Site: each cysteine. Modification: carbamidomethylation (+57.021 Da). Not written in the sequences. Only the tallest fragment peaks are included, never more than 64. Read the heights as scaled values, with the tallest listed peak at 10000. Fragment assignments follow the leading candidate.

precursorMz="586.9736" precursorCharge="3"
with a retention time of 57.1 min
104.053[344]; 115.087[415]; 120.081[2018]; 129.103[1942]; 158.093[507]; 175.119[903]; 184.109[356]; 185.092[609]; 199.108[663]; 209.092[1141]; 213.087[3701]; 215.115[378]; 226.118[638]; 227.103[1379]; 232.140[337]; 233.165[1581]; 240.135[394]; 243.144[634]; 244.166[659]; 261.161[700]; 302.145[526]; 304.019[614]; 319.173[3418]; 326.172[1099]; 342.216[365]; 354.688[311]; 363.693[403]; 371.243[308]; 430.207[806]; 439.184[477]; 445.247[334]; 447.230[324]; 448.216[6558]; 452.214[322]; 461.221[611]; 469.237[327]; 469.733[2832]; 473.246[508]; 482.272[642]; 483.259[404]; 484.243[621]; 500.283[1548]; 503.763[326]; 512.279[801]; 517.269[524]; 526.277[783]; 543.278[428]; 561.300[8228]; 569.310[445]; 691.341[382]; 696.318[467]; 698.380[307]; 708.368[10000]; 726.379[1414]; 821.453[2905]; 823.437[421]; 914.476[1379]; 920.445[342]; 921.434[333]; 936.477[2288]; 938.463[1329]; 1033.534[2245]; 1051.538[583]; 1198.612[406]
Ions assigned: 120.081 is imm. F | 158.093 is y1-NH3 | 175.119 is y1 | 185.092 is internal PD-CO | 199.108 is internal EP-CO | 209.092 is internal EP-H2O | 213.087 is internal PD | 215.115 is y2-NH3 | 226.118 is b2-NH3 | 227.103 is internal EP | 232.140 is y2 | 233.165 is internal IF-CO | 243.144 is b2 | 261.161 is internal IF | 302.145 is y3-NH3 | 319.173 is y3 | 326.172 is internal PDI | 354.688 is y6^2 | 363.693 is b6^2 | 371.243 is b3 | 430.207 is y4-H2O | 439.184 is internal PEPD | 448.216 is y4 | 461.221 is b8-NH3^2 | 469.733 is b8^2 | 482.272 is b4-H2O | 483.259 is b4-NH3 | 484.243 is internal KEPE | 500.283 is b4 | 517.269 is y9^2 | 526.277 is b9^2 | 561.300 is y5 | 691.341 is y6-NH3 | 698.380 is a6 | 708.368 is y6 | 726.379 is b6 | 821.453 is y7 | 823.437 is b7 | 920.445 is b8-H2O | 921.434 is b8-NH3 | 936.477 is y8 | 938.463 is b8 | 1033.534 is y9 | 1051.538 is b9 | 1198.612 is b10
Likeliest peptide: NKKEPEPDIFIESGR - 98%
Theoretical neutral mass: 1757.8948 Da; Intensity explained: 86%; Bond coverage: 12 of 14; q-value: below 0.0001; Protein match: Arginine decarboxylase (speA, A0AAI8QI58); Residues: 309-323; Order not shown by the fragments: N1-K2, P5-E6

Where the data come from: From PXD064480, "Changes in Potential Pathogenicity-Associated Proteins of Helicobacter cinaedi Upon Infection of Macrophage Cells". Organism(s): Helicobacter cinaedi CCUG 18818 = ATCC BAA-847. Sample conditions: strain: ATCC BAA-847. The sample was digested using trypsin. Acquired on Q Exactive HF.